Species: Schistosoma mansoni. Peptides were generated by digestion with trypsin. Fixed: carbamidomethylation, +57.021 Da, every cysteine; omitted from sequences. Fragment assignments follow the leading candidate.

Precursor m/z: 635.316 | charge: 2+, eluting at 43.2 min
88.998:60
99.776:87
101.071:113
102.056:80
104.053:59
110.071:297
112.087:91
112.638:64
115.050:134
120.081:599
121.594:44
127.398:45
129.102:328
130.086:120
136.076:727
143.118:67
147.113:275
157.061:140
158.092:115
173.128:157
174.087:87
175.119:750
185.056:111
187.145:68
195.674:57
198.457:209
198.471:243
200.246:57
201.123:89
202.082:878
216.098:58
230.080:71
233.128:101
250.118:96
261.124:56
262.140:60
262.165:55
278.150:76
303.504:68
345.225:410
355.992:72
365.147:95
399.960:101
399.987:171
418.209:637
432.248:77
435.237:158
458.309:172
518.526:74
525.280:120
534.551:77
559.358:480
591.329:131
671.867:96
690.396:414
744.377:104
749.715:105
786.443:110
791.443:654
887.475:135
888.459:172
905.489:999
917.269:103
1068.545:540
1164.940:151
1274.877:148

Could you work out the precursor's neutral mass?
The neutral mass is 1268.617 Da, from (m/z − 1.00728) × 2.

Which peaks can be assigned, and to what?
104.053 -> imm. M | 112.087 -> imm. R-17 | 136.076 -> imm. Y | 158.092 -> y(1)-17 | 174.087 -> a(2) | 175.119 -> y(1) | 185.056 -> b(2)-17 | 202.082 -> b(2) | 216.098 -> internal NT | 345.225 -> y(3) | 365.147 -> b(3) | 458.309 -> y(4) | 559.358 -> y(5) | 690.396 -> y(6) | 791.443 -> y(7) | 887.475 -> y(8)-18 | 888.459 -> y(8)-17 | 905.489 -> y(8) | 1068.545 -> y(9)

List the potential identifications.
SNYNTMTIGIR
Confidence in the match: almost certain, 99%

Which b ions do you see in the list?
b2 and b3.

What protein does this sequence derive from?
GPI transamidase component PIG-T (A0A5K4F8T3), residues 209 to 219.

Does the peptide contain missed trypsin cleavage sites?
No missed cleavages.